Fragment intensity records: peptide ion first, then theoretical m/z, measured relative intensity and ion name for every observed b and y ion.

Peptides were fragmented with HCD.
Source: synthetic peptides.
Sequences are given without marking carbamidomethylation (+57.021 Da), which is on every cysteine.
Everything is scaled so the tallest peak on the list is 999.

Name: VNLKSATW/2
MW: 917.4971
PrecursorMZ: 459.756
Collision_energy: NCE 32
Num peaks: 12
205.097 999 y1
214.119 839 b2
306.145 480 y2
327.203 250 b3
455.298 40 b4
464.214 40 y4
542.330 100 b5
592.309 529 y5
613.367 100 b6
705.393 440 y6
714.414 180 b7
819.436 430 y7

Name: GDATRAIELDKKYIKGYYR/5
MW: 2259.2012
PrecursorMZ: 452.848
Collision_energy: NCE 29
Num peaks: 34
173.056 423 b2
175.119 119 y1
244.093 33 b3
251.124 33 b5(2+)
279.637 33 y4(2+)
338.182 163 y2
343.685 185 y5(2+)
364.206 22 y8(3+)
400.227 87 y6(2+)
406.905 608 y9(3+)
433.574 11 b12(3+)
445.247 98 y10(3+)
481.758 174 y7(2+)
482.942 413 y11(3+)
501.246 119 y3
525.956 271 y12(3+)
545.806 293 y8(2+)
558.267 999 y4
563.651 54 y13(3+)
568.321 22 b15(3+)
572.279 43 b6
587.330 54 y14(3+)
609.853 206 y9(2+)
639.363 33 y15(3+)
667.367 271 y10(2+)
673.046 54 y16(3+)
685.363 33 b7
686.362 217 y5
723.909 130 y11(2+)
788.430 98 y12(2+)
799.446 98 y6
814.405 33 b8
962.509 54 y7
1090.604 11 y8

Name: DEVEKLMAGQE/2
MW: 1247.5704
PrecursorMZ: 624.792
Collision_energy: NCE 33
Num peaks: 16
148.060 350 y1
245.077 999 b2
276.119 80 y2
333.140 70 y3
344.145 160 b3
404.178 70 y4
473.188 90 b4
535.218 40 y5
648.302 30 y6
714.367 160 b6
776.397 100 y7
845.407 80 b7
905.440 130 y8
916.444 40 b8
973.466 30 b9
1004.508 70 y9

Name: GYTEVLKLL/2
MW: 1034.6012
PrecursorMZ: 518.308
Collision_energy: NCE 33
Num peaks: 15
132.102 649 y1
221.092 859 b2
245.186 529 y2
322.140 360 b3
373.281 999 y3
408.265 60 y7(2+)
451.182 140 b4
452.761 50 b8(2+)
486.365 579 y4
550.251 180 b5
585.433 719 y5
663.335 150 b6
714.476 340 y6
815.524 370 y7
904.514 210 b8

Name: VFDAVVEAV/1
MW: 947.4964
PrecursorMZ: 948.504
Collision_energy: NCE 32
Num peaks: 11
118.086 20 y1
189.123 30 y2
247.144 120 b2
318.166 20 y3
362.171 579 b3
417.234 30 y4
433.208 999 b4
532.277 460 b5
631.345 60 b6
760.388 30 b7
831.425 20 b8

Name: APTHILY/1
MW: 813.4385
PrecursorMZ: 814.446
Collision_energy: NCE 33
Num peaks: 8
169.097 60 b2
270.145 20 b3
407.204 999 b4
520.288 909 b5
545.308 150 y4
633.372 310 b6
646.356 20 y5
743.409 40 y6

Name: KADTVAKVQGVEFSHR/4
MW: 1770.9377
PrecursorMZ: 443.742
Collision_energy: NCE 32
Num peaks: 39
156.593 130 y2(2+)
175.119 410 y1
200.109 140 y3(2+)
200.139 200 b2
258.145 10 b5(2+)
273.643 290 y4(2+)
312.178 380 y2
315.166 100 b3
338.164 100 y5(2+)
353.517 10 y9(3+)
357.711 10 b7(2+)
387.698 30 y6(2+)
399.210 999 y3
407.245 50 b8(2+)
416.214 230 b4
419.895 20 y11(3+)
480.238 80 y8(2+)
486.600 20 y13(3+)
499.785 190 b10(2+)
515.282 160 b5
524.943 20 y14(3+)
529.773 60 y9(2+)
546.278 779 y4
548.622 20 y15(3+)
549.319 70 b11(2+)
586.320 200 b6
593.820 80 y10(2+)
613.841 70 b12(2+)
629.339 170 y11(2+)
675.321 480 y5
678.873 50 y12(2+)
714.414 60 b7
729.397 40 y13(2+)
774.389 30 y6
786.910 20 y14(2+)
799.420 20 b15(2+)
831.411 130 y7
959.469 70 y8
1058.538 40 y9

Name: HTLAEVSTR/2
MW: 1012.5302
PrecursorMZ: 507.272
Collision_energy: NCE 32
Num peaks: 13
175.119 110 y1
239.114 699 b2
276.167 20 y2
352.198 40 b3
363.199 60 y3
423.235 30 b4
462.267 150 y4
552.278 30 b5
591.310 130 y5
651.346 20 b6
662.347 410 y6
775.431 999 y7
876.479 789 y8

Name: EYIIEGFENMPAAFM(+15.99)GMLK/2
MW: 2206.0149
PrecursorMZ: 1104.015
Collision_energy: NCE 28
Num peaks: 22
147.113 10 y1
260.197 50 y2
293.113 300 b2
406.197 370 b3
448.259 80 y4
519.281 120 b4
595.294 110 y5
648.324 60 b5
705.345 70 b6
742.363 110 y6
813.400 100 y7
852.414 80 b7
884.437 20 y8
901.420 80 y16(2+)
957.962 20 y17(2+)
981.490 999 y9
1112.530 160 y10
1226.573 310 y11
1355.616 200 y12
1502.684 80 y13
1559.705 210 y14
1688.748 90 y15

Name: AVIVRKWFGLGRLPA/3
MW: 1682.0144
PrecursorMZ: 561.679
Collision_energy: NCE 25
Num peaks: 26
171.113 260 b2
187.108 60 y2
284.197 80 b3
342.214 10 y7(2+)
415.748 70 y8(2+)
427.274 120 b7(2+)
500.808 130 b8(2+)
508.787 40 y9(2+)
513.314 150 y5
529.319 30 b9(2+)
539.366 20 b5
572.835 20 y10(2+)
585.861 30 b10(2+)
626.398 70 y6
650.885 80 y11(2+)
667.461 90 b6
683.420 330 y7
692.422 20 b12(2+)
700.420 310 y12(2+)
748.964 50 b13(2+)
756.962 999 y13(2+)
806.496 40 y14(2+)
830.488 150 y8
853.541 20 b7
1000.609 20 b8
1016.568 10 y9

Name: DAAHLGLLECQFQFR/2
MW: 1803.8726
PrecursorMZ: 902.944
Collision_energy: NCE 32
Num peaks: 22
175.119 70 y1
187.071 60 b2
322.187 80 y2
395.167 539 b4
450.246 40 y3
508.251 190 b5
565.273 160 b6
597.314 20 y4
678.357 80 b7
725.373 30 y5
774.393 220 y12(2+)
791.441 30 b8
809.912 20 y13(2+)
845.430 30 y14(2+)
885.404 160 y6
920.484 40 b9
1014.446 210 y7
1127.530 320 y8
1240.614 140 y9
1297.636 999 y10
1410.720 460 y11
1547.779 40 y12